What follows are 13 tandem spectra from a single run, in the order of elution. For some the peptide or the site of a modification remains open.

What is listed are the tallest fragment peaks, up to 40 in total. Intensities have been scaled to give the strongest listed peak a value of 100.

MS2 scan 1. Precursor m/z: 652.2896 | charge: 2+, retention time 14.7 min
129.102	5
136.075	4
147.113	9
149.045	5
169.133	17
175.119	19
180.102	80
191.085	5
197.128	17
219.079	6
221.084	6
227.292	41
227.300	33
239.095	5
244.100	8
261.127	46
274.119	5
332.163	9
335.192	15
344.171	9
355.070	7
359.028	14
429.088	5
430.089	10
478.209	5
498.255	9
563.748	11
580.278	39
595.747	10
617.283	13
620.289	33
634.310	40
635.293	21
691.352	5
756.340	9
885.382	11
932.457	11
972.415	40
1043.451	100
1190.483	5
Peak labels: y1 = 147.113, y3 = 335.192, y4 = 498.255, y6 = 756.340, y7 = 885.382, y8 = 972.415, y9 = 1043.451, y10 = 1190.483, y10²⁺ = 595.747, b2 = 261.127, b3 = 332.163, y1-H2O = 129.102, y10-CH4SO²⁺ = 563.748, b2-CH4SO = 197.128, prec-CH4SO²⁺ = 620.289, Y immonium = 136.075
Peptide matches:
1. LM[+15.9949]ASEEEYSTK (near certain)
Specificity: one end was not made by the enzyme

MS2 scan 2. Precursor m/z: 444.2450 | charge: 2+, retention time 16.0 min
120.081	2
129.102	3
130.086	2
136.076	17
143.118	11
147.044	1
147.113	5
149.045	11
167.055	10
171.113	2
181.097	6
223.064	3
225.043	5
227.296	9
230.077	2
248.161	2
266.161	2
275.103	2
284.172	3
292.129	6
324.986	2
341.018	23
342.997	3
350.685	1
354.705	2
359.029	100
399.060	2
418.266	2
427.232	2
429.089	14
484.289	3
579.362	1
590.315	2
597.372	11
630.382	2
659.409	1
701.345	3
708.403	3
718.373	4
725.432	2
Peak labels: y1 = 147.113, y5 = 630.382, y1-H2O = 129.102, y1-NH3 = 130.086
Peptide matches:
1. EQLEQLK (long shot)
2. EQIEQLK (long shot)
The sequence fits with Ile and with Leu.

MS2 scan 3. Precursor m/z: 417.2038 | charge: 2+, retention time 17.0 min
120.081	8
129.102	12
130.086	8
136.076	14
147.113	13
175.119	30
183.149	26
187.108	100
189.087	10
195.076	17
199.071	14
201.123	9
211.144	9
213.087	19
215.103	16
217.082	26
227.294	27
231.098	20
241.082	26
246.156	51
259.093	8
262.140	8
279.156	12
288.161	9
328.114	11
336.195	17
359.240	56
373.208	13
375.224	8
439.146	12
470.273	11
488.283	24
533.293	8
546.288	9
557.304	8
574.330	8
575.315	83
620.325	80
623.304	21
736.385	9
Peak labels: y1 = 175.119, y2 = 246.156, y3 = 359.240, y4 = 488.283, y5 = 575.315, y5²⁺ = 288.161, b2 = 259.093, y4-H2O = 470.273, y5-H2O = 557.304, y5-H2O²⁺ = 279.156, b2-H2O = 241.082, b3-H2O = 328.114, a2 = 231.098, internal ES-CO = 189.087, internal ES-H2O = 199.071, internal ES = 217.082
Peptide matches:
1. EESELAR (near certain)
Specificity: one end was not made by the enzyme

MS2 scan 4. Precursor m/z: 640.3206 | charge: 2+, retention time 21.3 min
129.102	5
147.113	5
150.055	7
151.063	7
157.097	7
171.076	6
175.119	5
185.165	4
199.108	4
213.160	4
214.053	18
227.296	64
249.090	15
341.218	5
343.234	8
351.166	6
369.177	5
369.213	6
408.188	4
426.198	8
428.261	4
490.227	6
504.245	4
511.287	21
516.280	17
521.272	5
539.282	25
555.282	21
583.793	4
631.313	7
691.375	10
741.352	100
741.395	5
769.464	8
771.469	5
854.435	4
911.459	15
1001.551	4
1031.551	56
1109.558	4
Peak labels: y1 = 147.113, y6 = 691.375, y10 = 1031.551, y10²⁺ = 516.280, b2 = 249.090, y1-H2O = 129.102, b5-CH4SO = 426.198, prec-H2O²⁺ = 631.313
Peptide matches:
1. TM[+15.9949]PGSVGPQVYK (toss-up)

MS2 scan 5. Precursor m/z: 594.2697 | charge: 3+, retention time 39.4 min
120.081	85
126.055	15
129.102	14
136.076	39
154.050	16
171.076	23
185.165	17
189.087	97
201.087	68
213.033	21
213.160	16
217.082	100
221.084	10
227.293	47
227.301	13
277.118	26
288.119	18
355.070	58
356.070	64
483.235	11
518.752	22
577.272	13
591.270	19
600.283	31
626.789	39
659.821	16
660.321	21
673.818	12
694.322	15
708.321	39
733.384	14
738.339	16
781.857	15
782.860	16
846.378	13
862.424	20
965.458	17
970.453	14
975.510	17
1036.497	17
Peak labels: y15²⁺ = 782.860, b2 = 217.082, b3 = 288.119, b12²⁺ = 591.270, b13²⁺ = 626.789, b14²⁺ = 708.321, b15²⁺ = 781.857, b16²⁺ = 846.378, y2-H2O = 201.087, y14-H2O²⁺ = 738.339, a2 = 189.087, internal FE = 277.118, F immonium = 120.081, Y immonium = 136.076
Peptide matches:
1. SEASAFGASHHVAYFEA (very likely)
Protein: Ras-related protein R-Ras (RRAS, P10301)
Specificity: one end was not made by the enzyme

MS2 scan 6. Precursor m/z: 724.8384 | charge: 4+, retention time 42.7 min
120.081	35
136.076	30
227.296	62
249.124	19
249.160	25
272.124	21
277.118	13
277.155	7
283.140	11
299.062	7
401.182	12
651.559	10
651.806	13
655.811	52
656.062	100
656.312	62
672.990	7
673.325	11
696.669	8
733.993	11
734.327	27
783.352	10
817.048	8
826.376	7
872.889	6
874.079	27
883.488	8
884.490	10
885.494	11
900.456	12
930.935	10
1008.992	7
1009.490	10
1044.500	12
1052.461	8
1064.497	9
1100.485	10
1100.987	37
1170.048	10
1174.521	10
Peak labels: y15²⁺ = 930.935, y17³⁺ = 672.990, y18²⁺ = 1044.500, y18³⁺ = 696.669, y23³⁺ = 874.079, y23⁴⁺ = 655.811, b2 = 277.118, y14-NH3²⁺ = 872.889, a2 = 249.124, internal PGQ = 283.140, F immonium = 120.081, Y immonium = 136.076, y23⁴⁺ M+1 = 656.062, y23⁴⁺ M+2 = 656.312, y17³⁺ M+1 = 673.325
Peptide matches:
1. FEPGQSYAGVVQYSHSQM[+15.9949]QEH[+15.9949]VSLR (long shot)
2. FEPGQSYAGVVQYSH[+15.9949]SQM[+15.9949]QEHVSLR (long shot)
3. FEP[+15.9949]GQSYAGVVQYSHSQM[+15.9949]QEHVSLR (long shot)
The site of the modification is ambiguous.

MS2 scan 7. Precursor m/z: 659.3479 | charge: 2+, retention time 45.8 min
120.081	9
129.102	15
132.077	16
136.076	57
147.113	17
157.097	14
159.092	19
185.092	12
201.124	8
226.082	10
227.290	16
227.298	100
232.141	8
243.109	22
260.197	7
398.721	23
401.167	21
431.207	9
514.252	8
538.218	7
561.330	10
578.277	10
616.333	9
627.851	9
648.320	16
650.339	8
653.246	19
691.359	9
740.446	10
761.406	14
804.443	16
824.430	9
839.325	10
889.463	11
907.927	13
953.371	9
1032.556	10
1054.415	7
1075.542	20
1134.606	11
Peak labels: y1 = 147.113, y3 = 431.207, y4 = 578.277, y5 = 691.359, y6 = 804.443, y8 = 1032.556, b2 = 185.092, b4 = 401.167, b5 = 514.252, y1-H2O = 129.102, y6-CH4SO = 740.446, a2 = 157.097, prec-H2O²⁺ = 650.339, F immonium = 120.081
Peptide matches:
1. SPTDILLFHM[+15.9949]K (very likely)
Protein: Collagen alpha-2(VI) chain (COL6A2, P12110)
Specificity: one end was not made by the enzyme

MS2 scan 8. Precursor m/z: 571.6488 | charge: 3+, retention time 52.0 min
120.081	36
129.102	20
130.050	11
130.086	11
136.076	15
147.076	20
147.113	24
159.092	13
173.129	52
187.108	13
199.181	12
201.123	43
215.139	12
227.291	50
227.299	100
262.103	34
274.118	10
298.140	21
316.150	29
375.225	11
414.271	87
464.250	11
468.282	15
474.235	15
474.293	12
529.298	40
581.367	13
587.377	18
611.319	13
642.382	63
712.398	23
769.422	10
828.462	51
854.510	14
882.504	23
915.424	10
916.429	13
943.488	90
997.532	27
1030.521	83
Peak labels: y1 = 147.113, y3 = 375.225, y4 = 474.293, y5 = 587.377, b4 = 468.282, b5 = 581.367, y1-H2O = 129.102, y1-NH3 = 130.086, b11-H2O²⁺ = 611.319
Peptide matches:
1. KLEPISN[+0.9840]DDLLVVEK (very likely)
Protein: Myoferlin (MYOF, Q9NZM1)

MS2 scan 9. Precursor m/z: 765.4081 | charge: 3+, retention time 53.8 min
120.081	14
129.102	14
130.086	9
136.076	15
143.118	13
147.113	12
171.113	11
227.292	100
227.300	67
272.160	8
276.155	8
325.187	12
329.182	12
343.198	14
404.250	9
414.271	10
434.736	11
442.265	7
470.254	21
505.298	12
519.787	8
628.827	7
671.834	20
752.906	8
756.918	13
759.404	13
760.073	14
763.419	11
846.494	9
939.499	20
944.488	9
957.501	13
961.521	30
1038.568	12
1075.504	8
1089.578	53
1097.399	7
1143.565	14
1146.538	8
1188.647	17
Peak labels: y1 = 147.113, y2 = 276.155, y7 = 763.419, y9 = 957.501, y11 = 1143.565, y12²⁺ = 628.827, b8²⁺ = 434.736, b9 = 939.499, b9²⁺ = 470.254, b10 = 1038.568, b10²⁺ = 519.787, y1-H2O = 129.102, y1-NH3 = 130.086, b19-H2O²⁺ = 944.488, prec-H2O³⁺ = 759.404
Peptide matches:
1. LRGQDLGQAVLDAGHSVSTLEK (very likely)
Protein: Laminin subunit alpha-5 (LAMA5, O15230)
Specificity: one end was not made by the enzyme

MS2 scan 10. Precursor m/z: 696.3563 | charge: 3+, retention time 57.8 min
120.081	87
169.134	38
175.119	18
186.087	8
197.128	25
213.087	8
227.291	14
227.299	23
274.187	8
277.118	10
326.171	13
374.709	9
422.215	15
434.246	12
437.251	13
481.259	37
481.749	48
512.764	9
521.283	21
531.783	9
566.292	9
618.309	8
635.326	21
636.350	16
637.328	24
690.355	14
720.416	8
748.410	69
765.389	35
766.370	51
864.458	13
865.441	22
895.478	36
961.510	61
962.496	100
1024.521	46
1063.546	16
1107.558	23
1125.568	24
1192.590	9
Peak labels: y1 = 175.119, y2 = 274.187, y3 = 437.251, y4 = 566.292, y5 = 637.328, y6 = 766.370, y7 = 865.441, y8 = 962.496, y8²⁺ = 481.749, y9 = 1063.546, y10 = 1192.590, b2 = 186.087, b4 = 422.215, b5 = 521.283, b6 = 635.326, b7 = 748.410, b7²⁺ = 374.709, b8 = 895.478, b9 = 1024.521, b9²⁺ = 512.764, b10 = 1125.568, b10-H2O = 1107.558, a7 = 720.416, prec-H2O³⁺ = 690.355, internal PV-CO = 169.134, internal PV = 197.128, internal FE = 277.118, internal PVE = 326.171, F immonium = 120.081
Peptide matches:
1. NAVHVNLFETPVEAQ[+0.9840]YVR (near certain)
Protein: Lactadherin (MFGE8, Q08431)

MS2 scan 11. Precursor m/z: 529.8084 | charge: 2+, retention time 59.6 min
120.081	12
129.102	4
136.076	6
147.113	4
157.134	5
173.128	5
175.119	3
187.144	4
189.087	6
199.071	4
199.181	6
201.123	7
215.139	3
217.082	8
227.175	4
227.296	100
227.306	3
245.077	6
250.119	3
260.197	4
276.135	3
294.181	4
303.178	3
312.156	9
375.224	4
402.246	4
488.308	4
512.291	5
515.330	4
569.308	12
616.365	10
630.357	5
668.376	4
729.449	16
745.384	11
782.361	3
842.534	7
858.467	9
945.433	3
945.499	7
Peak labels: y1 = 147.113, y2 = 260.197, y3 = 375.224, y4 = 488.308, y5 = 616.365, y6 = 729.449, y7 = 842.534, b2 = 217.082, y1-H2O = 129.102, b2-H2O = 199.071, b3-H2O = 312.156, a2 = 189.087
Peptide matches:
1. DTILQLN[+0.9840]LK (near certain)

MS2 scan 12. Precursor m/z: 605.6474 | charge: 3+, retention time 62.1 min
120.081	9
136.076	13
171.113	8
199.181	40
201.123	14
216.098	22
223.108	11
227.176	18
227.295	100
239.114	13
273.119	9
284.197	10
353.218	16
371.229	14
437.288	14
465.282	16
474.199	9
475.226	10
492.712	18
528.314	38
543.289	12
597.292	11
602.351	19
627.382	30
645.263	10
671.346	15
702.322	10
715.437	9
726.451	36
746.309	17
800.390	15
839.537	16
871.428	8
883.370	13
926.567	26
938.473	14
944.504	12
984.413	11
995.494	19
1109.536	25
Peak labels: y5 = 602.351, y6 = 715.437, y8 = 944.504, b5 = 543.289, b6 = 671.346, b7 = 800.390, b8 = 871.428
Peptide matches:
1. GRDTLQEANDILN[+0.9840]NLK (toss-up)
2. GRDTLQEANDILNN[+0.9840]LK (long shot)
The site of the modification is ambiguous.
Protein: Laminin subunit gamma-1 (LAMC1, P11047)

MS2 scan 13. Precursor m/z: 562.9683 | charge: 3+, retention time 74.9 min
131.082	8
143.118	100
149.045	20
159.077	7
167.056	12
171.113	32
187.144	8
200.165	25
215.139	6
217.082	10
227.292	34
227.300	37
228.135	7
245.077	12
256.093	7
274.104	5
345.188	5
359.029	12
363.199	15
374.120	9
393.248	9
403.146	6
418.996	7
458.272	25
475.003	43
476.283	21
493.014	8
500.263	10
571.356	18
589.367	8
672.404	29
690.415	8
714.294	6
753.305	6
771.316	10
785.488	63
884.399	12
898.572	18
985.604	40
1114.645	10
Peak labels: -
Peptide matches: no confident match

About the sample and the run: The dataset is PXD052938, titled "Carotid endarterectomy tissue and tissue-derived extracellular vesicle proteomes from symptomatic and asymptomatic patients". The sample comes from Homo sapiens. Carotid endarterectomy specimens from symptomatic and asymptomatic patients were dissected into the maximally diseased plaque zone and adjacent marginal zones. Extracellular vesicles were isolated from each region and profiled by label-free proteomics alongside a subset of intact tissues. The aim is to see how the plaque vesicle proteome differs by symptom status and tissue region. The proteins underwent trypsin digestion. Acquired on Orbitrap Exploris 480 with HCD.